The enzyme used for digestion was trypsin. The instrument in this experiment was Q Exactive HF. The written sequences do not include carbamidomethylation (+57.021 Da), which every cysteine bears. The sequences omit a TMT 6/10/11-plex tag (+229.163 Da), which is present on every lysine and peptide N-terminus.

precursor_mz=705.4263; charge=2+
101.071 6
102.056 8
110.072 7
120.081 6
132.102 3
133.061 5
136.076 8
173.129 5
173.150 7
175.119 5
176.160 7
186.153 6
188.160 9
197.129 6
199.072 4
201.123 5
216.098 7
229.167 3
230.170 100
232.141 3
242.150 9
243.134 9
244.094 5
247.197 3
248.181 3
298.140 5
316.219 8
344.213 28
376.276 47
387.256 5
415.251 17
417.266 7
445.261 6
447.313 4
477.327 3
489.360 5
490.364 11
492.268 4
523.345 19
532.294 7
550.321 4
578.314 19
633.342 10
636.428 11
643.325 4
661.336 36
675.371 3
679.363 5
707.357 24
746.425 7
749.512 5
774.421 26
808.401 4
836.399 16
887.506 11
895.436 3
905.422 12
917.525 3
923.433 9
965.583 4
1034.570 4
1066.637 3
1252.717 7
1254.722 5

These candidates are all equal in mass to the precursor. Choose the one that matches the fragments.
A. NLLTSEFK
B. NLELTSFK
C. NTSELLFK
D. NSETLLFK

C.

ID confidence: almost certain, 99%
Annotated peaks:
376.276,y1
523.345,y2
636.428,y3
749.512,y4
965.583,y6
1066.637,y7
344.213,b1
445.261,b2
532.294,b3
661.336,b4
774.421,b5
887.506,b6
1034.570,b7
643.325,b4-H2O
316.219,a1
417.266,a2
633.342,a4
746.425,a5
102.056,Imm-E
120.081,Imm-F
230.170,cleaved tag